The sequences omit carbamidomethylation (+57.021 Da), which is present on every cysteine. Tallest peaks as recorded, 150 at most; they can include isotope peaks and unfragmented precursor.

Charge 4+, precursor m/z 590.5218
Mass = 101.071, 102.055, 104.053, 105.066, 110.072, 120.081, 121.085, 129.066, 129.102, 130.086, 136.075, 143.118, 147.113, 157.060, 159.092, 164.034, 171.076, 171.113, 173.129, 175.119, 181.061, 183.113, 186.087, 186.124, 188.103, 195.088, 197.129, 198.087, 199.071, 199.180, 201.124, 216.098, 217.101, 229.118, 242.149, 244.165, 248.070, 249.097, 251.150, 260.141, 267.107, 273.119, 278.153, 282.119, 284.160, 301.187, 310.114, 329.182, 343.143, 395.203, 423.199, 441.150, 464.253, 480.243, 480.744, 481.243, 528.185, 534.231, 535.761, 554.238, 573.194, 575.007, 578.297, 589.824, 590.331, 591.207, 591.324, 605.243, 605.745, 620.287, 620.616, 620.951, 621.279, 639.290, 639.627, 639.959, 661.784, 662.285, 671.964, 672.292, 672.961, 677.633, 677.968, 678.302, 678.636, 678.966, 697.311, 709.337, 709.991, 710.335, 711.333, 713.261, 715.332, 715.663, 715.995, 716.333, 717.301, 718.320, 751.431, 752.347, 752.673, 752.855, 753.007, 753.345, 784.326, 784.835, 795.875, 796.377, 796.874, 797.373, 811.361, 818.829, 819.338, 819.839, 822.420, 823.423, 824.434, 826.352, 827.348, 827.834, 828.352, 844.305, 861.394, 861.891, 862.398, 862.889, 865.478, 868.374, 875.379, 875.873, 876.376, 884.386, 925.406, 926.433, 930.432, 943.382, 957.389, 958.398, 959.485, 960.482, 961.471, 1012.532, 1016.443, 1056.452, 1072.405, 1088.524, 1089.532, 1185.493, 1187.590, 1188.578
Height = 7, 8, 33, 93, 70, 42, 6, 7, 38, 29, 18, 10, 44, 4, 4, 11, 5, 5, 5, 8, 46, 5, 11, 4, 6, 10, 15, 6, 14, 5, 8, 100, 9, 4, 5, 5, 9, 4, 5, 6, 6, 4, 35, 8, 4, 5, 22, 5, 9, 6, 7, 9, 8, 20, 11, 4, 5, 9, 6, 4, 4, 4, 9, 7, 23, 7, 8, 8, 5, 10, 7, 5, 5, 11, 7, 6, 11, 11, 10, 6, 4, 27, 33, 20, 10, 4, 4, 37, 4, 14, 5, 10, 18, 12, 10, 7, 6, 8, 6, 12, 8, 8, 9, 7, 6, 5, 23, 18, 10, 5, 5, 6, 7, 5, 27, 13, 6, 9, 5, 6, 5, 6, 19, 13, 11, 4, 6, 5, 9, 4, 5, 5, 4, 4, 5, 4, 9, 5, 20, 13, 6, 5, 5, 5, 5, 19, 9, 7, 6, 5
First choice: SQIDGHMSGQMVEHLMNSVMK (prob. 0.99)
Protein match: A-kinase anchor protein 3 (AKAP3, O75969)
Position in protein: 659-679
Organism: Homo sapiens
Measured neutral mass: 2358.058 Da
Fragment assignments: 147.113 -> y1, 278.153 -> y2, 464.253 -> y4, 578.297 -> y5, 709.337 -> y6, 822.420 -> y7, 959.485 -> y8, 480.243 -> y8++, 1088.524 -> y9, 1187.590 -> y10, 795.875 -> y14++, 861.394 -> y15++, 620.287 -> y16+++, 639.290 -> y17+++, 677.633 -> y18+++, 715.332 -> y19+++, 216.098 -> b2, 329.182 -> b3, 129.102 -> y1-H2O, 130.086 -> y1-NH3, 260.141 -> y2-H2O, 535.761 -> y9-H2O++, 198.087 -> b2-H2O, 199.071 -> b2-NH3, 188.103 -> a2, 301.187 -> a3, 186.087 -> internal GQ, 195.088 -> internal GH, 201.124 -> internal ID-CO, 229.118 -> internal ID, 242.149 -> internal QI, 249.097 -> internal EH-H2O, 251.150 -> internal HL, 267.107 -> internal EH, 273.119 -> internal SGQ, 310.114 -> internal DGH, 423.199 -> internal IDGH, 101.071 -> Q immonium, 102.055 -> E immonium, 104.053 -> M immonium, 110.072 -> H immonium, 217.101 -> b2 iso1, 480.744 -> y8++ iso1, 481.243 -> y8++ iso2, 620.616 -> y16+++ iso1, 620.951 -> y16+++ iso2, 639.627 -> y17+++ iso1, 639.959 -> y17+++ iso2, 677.968 -> y18+++ iso1, 678.302 -> y18+++ iso2, 678.636 -> y18+++ iso3, 710.335 -> y6 iso1, 711.333 -> y6 iso2, 715.663 -> y19+++ iso1, 715.995 -> y19+++ iso2, 716.333 -> y19+++ iso3, 796.377 -> y14++ iso1, 796.874 -> y14++ iso2, 797.373 -> y14++ iso3, 823.423 -> y7 iso1, 824.434 -> y7 iso2, 861.891 -> y15++ iso1, 862.398 -> y15++ iso2, 960.482 -> y8 iso1, 1089.532 -> y9 iso1

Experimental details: organism=Homo sapiens. Sample details: material: ejaculated spermatozoa. Fragmentation: HCD.